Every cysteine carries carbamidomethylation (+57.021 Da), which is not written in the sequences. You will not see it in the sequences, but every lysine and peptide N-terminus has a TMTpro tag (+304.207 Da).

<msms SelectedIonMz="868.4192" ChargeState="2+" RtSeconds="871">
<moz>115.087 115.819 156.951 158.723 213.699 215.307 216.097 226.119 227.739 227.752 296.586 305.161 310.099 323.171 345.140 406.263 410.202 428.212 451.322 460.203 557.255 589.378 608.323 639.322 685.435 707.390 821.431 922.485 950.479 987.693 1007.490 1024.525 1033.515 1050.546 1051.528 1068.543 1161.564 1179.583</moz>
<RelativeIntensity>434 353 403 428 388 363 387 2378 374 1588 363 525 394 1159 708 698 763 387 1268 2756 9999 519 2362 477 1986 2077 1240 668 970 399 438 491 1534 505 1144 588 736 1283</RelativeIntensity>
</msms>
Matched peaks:
mz,ion
460.203,y4
557.255,y5 +P
406.263,b1 +T
608.323,b3 +SD
707.390,b4 +V
821.431,b5 +N
950.479,b6 +E
1051.528,b7 +T
1179.583,b8 +Q
345.140,y3-H2O
1033.515,b7-H2O
1161.564,b8-H2O
922.485,a6
216.097,int(QS)
226.119,int(QP)
323.171,int(QPP)
410.202,int(PPQS)
Best candidate: TSDVNETQPPQSE
Probability: 99%
Could also be: nothing close
Modifications: only the fixed ones; Formula: C65[13C]7H115N17[15N]2O30; Theoretical neutral mass: 1734.8233 Da; Precursor error: +0.3 ppm; Protein match: Myosin-10 (MYH10, P35580); Precursor neutral mass: 1734.824 Da; Order not fixed by the main ion series: S2-D3, P10-E13

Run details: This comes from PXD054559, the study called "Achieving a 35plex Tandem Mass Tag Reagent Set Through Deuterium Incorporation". Source species: Homo sapiens. Proteins were proteolysed with trypsin. Method used for fragmentation: HCD.